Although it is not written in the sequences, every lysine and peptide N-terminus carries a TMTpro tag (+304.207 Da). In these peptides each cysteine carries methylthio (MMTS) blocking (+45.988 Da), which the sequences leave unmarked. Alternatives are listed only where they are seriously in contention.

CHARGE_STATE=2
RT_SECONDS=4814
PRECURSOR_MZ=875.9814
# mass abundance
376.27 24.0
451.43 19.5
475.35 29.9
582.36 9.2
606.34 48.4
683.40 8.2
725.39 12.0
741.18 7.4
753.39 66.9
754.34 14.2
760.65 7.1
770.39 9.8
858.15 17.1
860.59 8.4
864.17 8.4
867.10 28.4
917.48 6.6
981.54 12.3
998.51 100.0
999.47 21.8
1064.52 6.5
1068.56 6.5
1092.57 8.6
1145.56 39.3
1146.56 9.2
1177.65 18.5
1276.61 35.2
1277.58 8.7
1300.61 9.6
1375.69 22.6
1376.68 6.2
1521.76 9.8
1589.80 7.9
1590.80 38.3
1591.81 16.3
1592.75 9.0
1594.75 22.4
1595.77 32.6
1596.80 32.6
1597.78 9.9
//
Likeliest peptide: AVMFPMSTMK [0.99]
Modifications: only the fixed ones
Elemental formula: C66[13C]14H133N13[15N]4O19S3
Monoisotopic mass: 1749.9477 Da
Error: +0.3 ppm
Cleavages seen: 8 of 9
From protein: MAP7 domain-containing protein 3 (MAP7D3, Q8IWC1)
Protein positions: 271-280
Neutral mass: 1749.948 Da
Order not shown by the fragments: P5-M6
Assignments:
m/z 376.27: b1+
m/z 451.43: y1+ or y5++
m/z 475.35: b2+
m/z 582.36: y2+
m/z 606.34: b3+
m/z 683.40: y3+
m/z 725.39: a4+
m/z 753.39: b4+
m/z 754.34: b4+ iso1
m/z 770.39: y4+
m/z 867.10: precursor-H2O++
m/z 981.54: b6+
m/z 998.51: y6+
m/z 999.47: y6+ iso1
m/z 1068.56: b7+
m/z 1145.56: y7+
m/z 1146.56: y7+ iso1
m/z 1276.61: y8+
m/z 1277.58: y8+ iso1
m/z 1300.61: b9+
m/z 1375.69: y9+
m/z 1376.68: y9+ iso1

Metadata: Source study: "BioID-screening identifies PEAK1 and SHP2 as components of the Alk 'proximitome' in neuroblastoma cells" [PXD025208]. Derived from Homo sapiens. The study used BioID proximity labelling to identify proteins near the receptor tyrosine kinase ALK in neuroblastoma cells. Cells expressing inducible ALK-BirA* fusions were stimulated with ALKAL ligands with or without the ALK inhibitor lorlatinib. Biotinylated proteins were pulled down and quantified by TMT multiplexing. Recorded for this sample: strain: neuroblastoma cell line expressing inducible ALK-BirA*; material: cells; extract: streptavidin pull-down of biotinylated proteins. Enzyme used for proteolysis: trypsin. Instrument: Orbitrap Fusion Lumos, CID. The fragment scans are low resolution (about ±0.5 m/z).